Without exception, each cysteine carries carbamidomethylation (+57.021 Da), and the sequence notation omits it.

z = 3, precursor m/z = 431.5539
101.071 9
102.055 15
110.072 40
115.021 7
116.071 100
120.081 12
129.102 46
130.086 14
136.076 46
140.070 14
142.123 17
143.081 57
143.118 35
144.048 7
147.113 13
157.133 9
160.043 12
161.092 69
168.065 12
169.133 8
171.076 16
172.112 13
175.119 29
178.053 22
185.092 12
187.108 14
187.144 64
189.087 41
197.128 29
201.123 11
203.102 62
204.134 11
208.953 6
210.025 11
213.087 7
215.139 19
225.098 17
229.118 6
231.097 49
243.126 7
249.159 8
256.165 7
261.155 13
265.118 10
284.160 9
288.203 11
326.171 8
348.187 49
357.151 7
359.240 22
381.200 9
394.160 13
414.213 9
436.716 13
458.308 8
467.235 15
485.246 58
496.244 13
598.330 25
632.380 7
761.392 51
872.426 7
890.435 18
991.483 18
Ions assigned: 147.113 y1 | 204.134 y2 | 261.155 y3 | 348.187 y4 | 485.246 y5 | 243.126 y5++ | 598.330 y6 | 761.392 y7 | 381.200 y7++ | 890.435 y8 | 991.483 y9 | 496.244 y9++ | 189.087 b2 | 129.102 y1-H2O | 130.086 y1-NH3 | 187.108 y2-NH3 | 467.235 y5-H2O | 872.426 y8-H2O | 436.716 y8-H2O++ | 171.076 b2-H2O | 284.160 b3-H2O | 161.092 a2 | 187.144 internal-TI-CO | 197.128 internal-TI-H2O | 203.102 internal-TE-CO | 213.087 internal-TE-H2O | 215.139 internal-TI | 225.098 internal-HS | 231.097 internal-TE | 394.160 internal-TEY | 414.213 internal-YIH | 102.055 Imm-E | 110.072 Imm-H | 136.076 Imm-Y
Hits:
#1 STITEYIHSGGK, 99%
Precursor mass error: -0.7 ppm
Intensity explained: 64%
Cleavages seen: 10 of 11
Order taken from the database: S1-T2

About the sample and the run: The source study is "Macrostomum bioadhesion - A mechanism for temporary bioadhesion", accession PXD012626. Source species: Macrostomum lignano. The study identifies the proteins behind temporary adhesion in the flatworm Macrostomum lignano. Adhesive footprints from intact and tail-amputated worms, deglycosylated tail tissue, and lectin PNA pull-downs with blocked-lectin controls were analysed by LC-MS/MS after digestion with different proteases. Conditions of this sample: strain: DV1; material: adhesive footprints. Protease for the digest: trypsin. Fragment spectra were generated by HCD and measured on Q Exactive.